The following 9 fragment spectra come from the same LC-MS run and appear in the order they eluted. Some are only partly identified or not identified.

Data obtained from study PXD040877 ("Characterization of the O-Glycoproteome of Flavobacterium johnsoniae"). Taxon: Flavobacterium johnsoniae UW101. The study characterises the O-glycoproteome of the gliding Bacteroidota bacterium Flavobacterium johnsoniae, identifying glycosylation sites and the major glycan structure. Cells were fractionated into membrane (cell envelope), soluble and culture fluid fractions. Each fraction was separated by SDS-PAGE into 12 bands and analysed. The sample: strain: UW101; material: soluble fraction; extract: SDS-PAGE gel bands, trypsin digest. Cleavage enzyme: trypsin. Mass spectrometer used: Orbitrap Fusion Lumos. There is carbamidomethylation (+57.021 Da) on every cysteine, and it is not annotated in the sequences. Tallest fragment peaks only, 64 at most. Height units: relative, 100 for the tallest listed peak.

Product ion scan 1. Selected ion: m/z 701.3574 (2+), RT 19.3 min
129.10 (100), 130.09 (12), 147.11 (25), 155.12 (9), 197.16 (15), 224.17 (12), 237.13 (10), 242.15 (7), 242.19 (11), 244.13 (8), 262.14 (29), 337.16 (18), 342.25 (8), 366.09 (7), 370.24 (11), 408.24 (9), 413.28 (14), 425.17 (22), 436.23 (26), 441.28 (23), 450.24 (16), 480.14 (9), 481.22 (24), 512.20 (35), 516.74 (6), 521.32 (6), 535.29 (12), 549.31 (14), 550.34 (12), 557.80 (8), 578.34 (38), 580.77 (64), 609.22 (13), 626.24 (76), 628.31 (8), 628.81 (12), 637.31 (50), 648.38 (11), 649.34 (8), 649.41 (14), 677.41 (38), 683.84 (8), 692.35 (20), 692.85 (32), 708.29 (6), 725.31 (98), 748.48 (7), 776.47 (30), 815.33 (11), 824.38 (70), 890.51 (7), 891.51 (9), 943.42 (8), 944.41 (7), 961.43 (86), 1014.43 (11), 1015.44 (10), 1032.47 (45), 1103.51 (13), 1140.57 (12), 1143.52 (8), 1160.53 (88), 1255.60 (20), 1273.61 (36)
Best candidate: KLGAAHVVNSM[Dioxidation]DK (highly likely, 90%)
Mass error: -5.7 ppm; Explained intensity: 89%; Measured neutral mass: 1400.700 Da
Annotated peaks:
* 147.11 = y(1)
* 262.14 = y(2)
* 425.17 = y(3)
* 512.20 = y(4)
* 626.24 = y(5)
* 725.31 = y(6)
* 824.38 = y(7)
* 961.43 = y(8)
* 481.22 = y(8)++
* 1032.47 = y(9)
* 516.74 = y(9)++
* 1103.51 = y(10)
* 1160.53 = y(11)
* 580.77 = y(11)++
* 1273.61 = y(12)
* 637.31 = y(12)++
* 242.19 = b(2)
* 370.24 = b(4)
* 441.28 = b(5)
* 578.34 = b(6)
* 677.41 = b(7)
* 776.47 = b(8)
* 890.51 = b(9)
* 1140.57 = b(11)
* 1255.60 = b(12)
* 628.31 = b(12)++
* 129.10 = y(1)-H2O
* 130.09 = y(1)-NH3
* 244.13 = y(2)-H2O
* 609.22 = y(5)-NH3
* 943.42 = y(8)-H2O
* 944.41 = y(8)-NH3
* 1015.44 = y(9)-NH3
* 224.17 = b(2)-H2O
* 342.25 = a(4)
* 413.28 = a(5)
* 550.34 = a(6)
* 649.41 = a(7)
* 748.48 = a(8)
* 692.35 = parent-H2O++
* 692.85 = parent-NH3++
* 237.13 = internal-HV
* 242.15 = internal-LGA
* 337.16 = internal-GAAH
* 366.09 = internal-SM[Dioxidation]D
* 450.24 = internal-HVVN
* 480.14 = internal-NSM[Dioxidation]D
* 628.81 = b(12)++ iso1

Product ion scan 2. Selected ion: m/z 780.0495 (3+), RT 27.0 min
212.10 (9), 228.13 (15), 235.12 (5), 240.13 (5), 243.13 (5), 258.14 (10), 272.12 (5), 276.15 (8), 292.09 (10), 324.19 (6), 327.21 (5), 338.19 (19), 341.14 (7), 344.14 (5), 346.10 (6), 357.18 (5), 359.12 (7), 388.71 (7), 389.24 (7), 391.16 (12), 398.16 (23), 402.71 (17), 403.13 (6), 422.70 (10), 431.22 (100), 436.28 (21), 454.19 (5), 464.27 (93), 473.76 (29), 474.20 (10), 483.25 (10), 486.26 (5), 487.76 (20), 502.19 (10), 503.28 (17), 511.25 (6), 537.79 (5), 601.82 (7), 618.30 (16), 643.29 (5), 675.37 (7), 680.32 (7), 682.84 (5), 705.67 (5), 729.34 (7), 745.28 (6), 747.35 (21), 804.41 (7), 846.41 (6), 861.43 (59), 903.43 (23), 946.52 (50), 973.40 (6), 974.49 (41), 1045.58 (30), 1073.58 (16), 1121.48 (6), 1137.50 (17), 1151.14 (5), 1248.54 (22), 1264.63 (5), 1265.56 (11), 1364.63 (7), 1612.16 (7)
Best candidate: GRLHPNEGIVQM[Dioxidation]AGVEDNLEK (highly likely, 90%)
Mass error: -5.0 ppm; Explained intensity: 73%; Measured neutral mass: 2337.127 Da
Annotated peaks:
* 276.15 = y(2)
* 389.24 = y(3)
* 503.28 = y(4)
* 618.30 = y(5)
* 747.35 = y(6)
* 846.41 = y(7)
* 903.43 = y(8)
* 1137.50 = y(10)
* 1265.56 = y(11)
* 1364.63 = y(12)
* 327.21 = b(3)
* 464.27 = b(4)
* 675.37 = b(6)
* 338.19 = b(6)++
* 804.41 = b(7)
* 402.71 = b(7)++
* 861.43 = b(8)
* 431.22 = b(8)++
* 487.76 = b(9)++
* 1073.58 = b(10)
* 682.84 = b(12)++
* 258.14 = y(2)-H2O
* 486.26 = y(4)-NH3
* 729.34 = y(6)-H2O
* 1248.54 = y(11)-NH3
* 422.70 = b(8)-NH3++
* 436.28 = a(4)
* 1045.58 = a(10)
* 212.10 = internal-PN
* 228.13 = internal-VQ
* 235.12 = internal-HP
* 243.13 = internal-LE
* 292.09 = internal-QM[Dioxidation]
* 341.14 = internal-PNE
* 344.14 = internal-VED
* 357.18 = internal-NLE
* 359.12 = internal-EDN
* 391.16 = internal-VQM[Dioxidation]
* 398.16 = internal-PNEG
* 511.25 = internal-PNEGI

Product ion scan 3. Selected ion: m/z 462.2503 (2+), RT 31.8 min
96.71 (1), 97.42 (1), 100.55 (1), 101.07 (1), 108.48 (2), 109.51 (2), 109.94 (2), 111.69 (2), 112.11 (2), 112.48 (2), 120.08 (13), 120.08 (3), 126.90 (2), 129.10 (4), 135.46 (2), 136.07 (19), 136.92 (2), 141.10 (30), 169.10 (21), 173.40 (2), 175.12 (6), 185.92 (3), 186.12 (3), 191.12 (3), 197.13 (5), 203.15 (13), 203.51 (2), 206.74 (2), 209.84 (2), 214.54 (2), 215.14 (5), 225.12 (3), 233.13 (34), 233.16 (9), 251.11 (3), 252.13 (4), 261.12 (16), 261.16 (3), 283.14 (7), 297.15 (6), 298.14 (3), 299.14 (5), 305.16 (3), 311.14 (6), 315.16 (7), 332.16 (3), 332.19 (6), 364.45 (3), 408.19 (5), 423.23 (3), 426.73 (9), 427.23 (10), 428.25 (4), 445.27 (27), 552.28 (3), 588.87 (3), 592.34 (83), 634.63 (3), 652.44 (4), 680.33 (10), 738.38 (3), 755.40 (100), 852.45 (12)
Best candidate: APYFLER[Dimethyl] (highly likely, 90%)
Mass error: -5.6 ppm; Explained intensity: 77%; Measured neutral mass: 922.486 Da
Annotated peaks:
* 203.15 = y(1)
* 332.19 = y(2)
* 445.27 = y(3)
* 592.34 = y(4)
* 755.40 = y(5)
* 852.45 = y(6)
* 426.73 = y(6)++
* 169.10 = b(2)
* 332.16 = b(3)
* 186.12 = y(1)-NH3
* 315.16 = y(2)-NH3
* 428.25 = y(3)-NH3
* 738.38 = y(5)-NH3
* 141.10 = a(2)
* 233.13 = internal-PY-CO
* 233.16 = internal-FL-CO
* 261.12 = internal-PY
* 261.16 = internal-FL
* 283.14 = internal-YF-CO
* 311.14 = internal-YF
* 408.19 = internal-PYF
* 120.08 = immonium F
* 136.07 = immonium Y

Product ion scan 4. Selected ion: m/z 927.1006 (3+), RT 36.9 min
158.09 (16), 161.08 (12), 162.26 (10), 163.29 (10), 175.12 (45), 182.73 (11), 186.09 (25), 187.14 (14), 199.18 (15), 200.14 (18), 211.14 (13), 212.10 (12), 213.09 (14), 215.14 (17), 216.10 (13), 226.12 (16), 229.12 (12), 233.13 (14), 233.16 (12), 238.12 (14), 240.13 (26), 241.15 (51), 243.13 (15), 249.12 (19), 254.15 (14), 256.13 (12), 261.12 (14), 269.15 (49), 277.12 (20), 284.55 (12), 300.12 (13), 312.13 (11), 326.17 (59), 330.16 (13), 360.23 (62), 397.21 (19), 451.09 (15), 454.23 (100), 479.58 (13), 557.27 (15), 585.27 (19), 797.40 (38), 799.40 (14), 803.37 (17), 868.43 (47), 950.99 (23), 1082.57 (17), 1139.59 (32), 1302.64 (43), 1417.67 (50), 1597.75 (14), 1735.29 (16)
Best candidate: [Delta:H(2)C(2)]-IEGAGMAFESETIDYGTIAHNADGKR (highly likely, 90%)
Mass error: -4.3 ppm; Explained intensity: 67%; Measured neutral mass: 2778.280 Da
Annotated peaks:
* 175.12 = y(1)
* 360.23 = y(3)
* 797.40 = y(7)
* 868.43 = y(8)
* 1082.57 = y(10)
* 1139.59 = y(11)
* 1302.64 = y(12)
* 1417.67 = y(13)
* 269.15 = b(2)
* 326.17 = b(3)
* 397.21 = b(4)
* 454.23 = b(5)
* 585.27 = b(6)
* 803.37 = b(8)
* 158.09 = y(1)-NH3
* 241.15 = a(2)
* 557.27 = a(6)
* 186.09 = internal-NA
* 187.14 = internal-TI-CO
* 215.14 = internal-TI
* 229.12 = internal-ID
* 249.12 = internal-FE-CO
* 277.12 = internal-FE
* 330.16 = internal-TID

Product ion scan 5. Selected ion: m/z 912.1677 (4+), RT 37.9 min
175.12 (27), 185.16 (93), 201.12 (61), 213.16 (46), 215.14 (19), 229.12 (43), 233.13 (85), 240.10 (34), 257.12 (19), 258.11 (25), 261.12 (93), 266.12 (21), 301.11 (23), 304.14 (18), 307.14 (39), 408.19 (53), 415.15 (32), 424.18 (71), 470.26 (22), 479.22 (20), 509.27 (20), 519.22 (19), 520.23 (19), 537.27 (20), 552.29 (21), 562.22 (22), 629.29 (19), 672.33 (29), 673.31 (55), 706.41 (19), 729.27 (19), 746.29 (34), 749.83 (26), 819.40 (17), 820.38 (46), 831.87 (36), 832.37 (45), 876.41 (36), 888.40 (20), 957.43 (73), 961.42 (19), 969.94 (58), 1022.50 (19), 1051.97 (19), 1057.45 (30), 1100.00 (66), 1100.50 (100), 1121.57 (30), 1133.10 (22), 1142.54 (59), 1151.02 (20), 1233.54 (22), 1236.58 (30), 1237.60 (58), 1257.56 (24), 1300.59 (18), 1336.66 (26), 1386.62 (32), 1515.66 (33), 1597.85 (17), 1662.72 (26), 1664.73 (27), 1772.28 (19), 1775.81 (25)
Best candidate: VIEQW[Oxidation]FGGGQDLTPYYLFEEDGKHFHQTCK (highly likely, 90%)
Mass error: -7.0 ppm; Explained intensity: 74%; Measured neutral mass: 3644.642 Da
Annotated peaks:
* 307.14 = y(2)
* 408.19 = y(3)
* 673.31 = y(5)
* 820.38 = y(6)
* 957.43 = y(7)
* 479.22 = y(7)++
* 1142.54 = y(9)
* 1257.56 = y(10)
* 629.29 = y(10)++
* 1386.62 = y(11)
* 1515.66 = y(12)
* 1662.72 = y(13)
* 831.87 = y(13)++
* 1775.81 = y(14)
* 888.40 = y(14)++
* 969.94 = y(15)++
* 1100.00 = y(17)++
* 213.16 = b(2)
* 470.26 = b(4)
* 672.33 = b(5)
* 819.40 = b(6)
* 876.41 = b(7)
* 1233.54 = b(11)
* 519.22 = y(4)-NH3
* 749.83 = y(12)-NH3++
* 961.42 = y(15)-NH3++
* 1100.50 = b(10)-H2O
* 185.16 = a(2)
* 201.12 = internal-DL-CO
* 215.14 = internal-LT
* 229.12 = internal-DL
* 233.13 = internal-PY-CO
* 240.10 = internal-EQ-H2O
* 258.11 = internal-EQ
* 261.12 = internal-PY
* 266.12 = internal-HQ
* 301.11 = internal-GQD
* 424.18 = internal-PYY
* 537.27 = internal-PYYL
* 832.37 = y(13)++ iso1

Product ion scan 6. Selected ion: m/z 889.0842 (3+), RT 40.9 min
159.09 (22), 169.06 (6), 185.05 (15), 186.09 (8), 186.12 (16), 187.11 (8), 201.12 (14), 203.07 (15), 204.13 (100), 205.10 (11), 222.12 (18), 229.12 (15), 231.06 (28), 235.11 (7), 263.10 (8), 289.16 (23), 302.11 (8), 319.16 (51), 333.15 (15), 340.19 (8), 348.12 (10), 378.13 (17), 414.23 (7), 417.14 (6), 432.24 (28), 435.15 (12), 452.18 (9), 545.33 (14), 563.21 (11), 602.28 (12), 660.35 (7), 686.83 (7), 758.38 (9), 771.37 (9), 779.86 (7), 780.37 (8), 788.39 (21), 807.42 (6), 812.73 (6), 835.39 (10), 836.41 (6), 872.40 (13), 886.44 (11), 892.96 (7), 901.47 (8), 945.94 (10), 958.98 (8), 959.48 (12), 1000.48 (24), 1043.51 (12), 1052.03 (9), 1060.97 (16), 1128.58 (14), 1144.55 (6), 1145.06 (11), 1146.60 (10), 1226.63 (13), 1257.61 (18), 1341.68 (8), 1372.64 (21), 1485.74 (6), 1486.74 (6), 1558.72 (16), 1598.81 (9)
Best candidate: DDFGQWDEKNQRPELFDILN[Deamidated]GK (almost certain, 99%)
Mass error: -5.6 ppm; Explained intensity: 62%; Measured neutral mass: 2664.231 Da
Annotated peaks:
* 204.13 = y(2)
* 319.16 = y(3)
* 432.24 = y(4)
* 545.33 = y(5)
* 660.35 = y(6)
* 807.42 = y(7)
* 1146.60 = y(10)
* 901.47 = y(15)++
* 958.98 = y(16)++
* 1052.03 = y(17)++
* 1144.55 = y(19)++
* 231.06 = b(2)
* 378.13 = b(3)
* 435.15 = b(4)
* 563.21 = b(5)
* 1060.97 = b(17)++
* 186.12 = y(2)-H2O
* 187.11 = y(2)-NH3
* 414.23 = y(4)-H2O
* 892.96 = y(15)-NH3++
* 1043.51 = y(17)-NH3++
* 417.14 = b(4)-H2O
* 203.07 = a(2)
* 186.09 = internal-GQ
* 201.12 = internal-DI-CO
* 205.10 = internal-FG
* 229.12 = internal-DI
* 235.11 = internal-DF-CO
* 263.10 = internal-DF
* 302.11 = internal-WD
* 333.15 = internal-FGQ
* 340.19 = internal-PEL
* 602.28 = internal-PELFD
* 159.09 = immonium W
* 959.48 = y(16)++ iso1
* 1145.06 = y(19)++ iso1

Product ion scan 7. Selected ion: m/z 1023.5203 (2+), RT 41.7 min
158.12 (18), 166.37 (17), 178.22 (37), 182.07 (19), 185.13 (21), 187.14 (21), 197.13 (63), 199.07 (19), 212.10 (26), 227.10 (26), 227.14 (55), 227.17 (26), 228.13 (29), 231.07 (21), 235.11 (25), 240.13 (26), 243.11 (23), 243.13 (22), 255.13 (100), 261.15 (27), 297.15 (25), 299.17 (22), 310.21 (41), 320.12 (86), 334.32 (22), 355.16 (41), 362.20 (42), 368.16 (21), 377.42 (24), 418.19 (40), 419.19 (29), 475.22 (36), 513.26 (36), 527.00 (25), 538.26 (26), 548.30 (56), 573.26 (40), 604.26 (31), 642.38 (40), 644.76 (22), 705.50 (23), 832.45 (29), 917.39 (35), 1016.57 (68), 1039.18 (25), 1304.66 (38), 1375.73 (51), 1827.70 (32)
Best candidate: [Delta:H(2)C(2)]-VEYGEANQILAGNISVNTK (highly likely, 90%)
Mass error: -8.2 ppm; Explained intensity: 32%; Measured neutral mass: 2045.026 Da
Annotated peaks:
* 362.20 = y(3)
* 548.30 = y(5)
* 832.45 = y(8)
* 1016.57 = y(10)
* 255.13 = b(2)
* 418.19 = b(3)
* 475.22 = b(4)
* 604.26 = b(5)
* 917.39 = b(8)
* 227.14 = a(2)
* 243.11 = internal-AGN

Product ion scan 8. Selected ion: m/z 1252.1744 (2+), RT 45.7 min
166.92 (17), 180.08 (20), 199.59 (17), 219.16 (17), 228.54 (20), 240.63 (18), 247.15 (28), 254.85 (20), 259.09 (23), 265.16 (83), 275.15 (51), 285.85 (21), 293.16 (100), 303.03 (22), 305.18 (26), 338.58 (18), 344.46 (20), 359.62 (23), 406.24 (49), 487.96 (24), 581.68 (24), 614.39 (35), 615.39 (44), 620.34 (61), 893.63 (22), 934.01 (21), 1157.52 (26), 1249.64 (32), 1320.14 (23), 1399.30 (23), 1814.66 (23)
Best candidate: [Acetyl]-HIIVDPFITGNPQAAAIDINTLK (about even, 40%)
Measured neutral mass: 2502.334 Da
Annotated peaks:
* 180.08 = b(1)
* 293.16 = b(2)
* 406.24 = b(3)
* 620.34 = b(5)
* 275.15 = b(2)-H2O
* 265.16 = a(2)

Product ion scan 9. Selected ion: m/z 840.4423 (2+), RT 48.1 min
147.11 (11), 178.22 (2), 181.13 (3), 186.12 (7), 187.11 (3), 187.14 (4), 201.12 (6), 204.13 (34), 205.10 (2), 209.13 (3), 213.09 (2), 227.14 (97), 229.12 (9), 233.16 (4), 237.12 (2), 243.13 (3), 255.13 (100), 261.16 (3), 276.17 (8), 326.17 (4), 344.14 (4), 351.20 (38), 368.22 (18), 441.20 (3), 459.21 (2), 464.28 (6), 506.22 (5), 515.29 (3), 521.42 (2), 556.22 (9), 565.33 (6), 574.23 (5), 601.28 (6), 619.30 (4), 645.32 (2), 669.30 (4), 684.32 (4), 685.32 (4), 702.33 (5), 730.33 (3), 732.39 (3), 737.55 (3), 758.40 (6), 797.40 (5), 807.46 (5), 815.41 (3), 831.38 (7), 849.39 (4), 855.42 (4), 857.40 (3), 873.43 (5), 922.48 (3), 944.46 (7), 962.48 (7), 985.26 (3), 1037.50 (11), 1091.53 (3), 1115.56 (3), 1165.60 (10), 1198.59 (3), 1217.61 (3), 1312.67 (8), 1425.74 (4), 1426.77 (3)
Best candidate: [Delta:H(2)C(2)]-EVIFKDDLETIFGK (highly likely, 90%)
Mass error: -7.0 ppm; Explained intensity: 78%; Measured neutral mass: 1678.870 Da
Annotated peaks:
* 147.11 = y(1)
* 204.13 = y(2)
* 351.20 = y(3)
* 464.28 = y(4)
* 565.33 = y(5)
* 807.46 = y(7)
* 922.48 = y(8)
* 1037.50 = y(9)
* 1165.60 = y(10)
* 1312.67 = y(11)
* 1425.74 = y(12)
* 255.13 = b(2)
* 368.22 = b(3)
* 515.29 = b(4)
* 758.40 = b(6)
* 873.43 = b(7)
* 1115.56 = b(9)
* 186.12 = y(2)-H2O
* 187.11 = y(2)-NH3
* 237.12 = b(2)-H2O
* 855.42 = b(7)-H2O
* 1198.59 = b(10)-H2O
* 227.14 = a(2)
* 201.12 = internal-DL-CO
* 205.10 = internal-FG
* 229.12 = internal-DL
* 233.16 = internal-IF-CO
* 243.13 = internal-LE
* 261.16 = internal-IF
* 276.17 = internal-FK
* 344.14 = internal-DDL
* 459.21 = internal-DLET
* 506.22 = internal-FKDD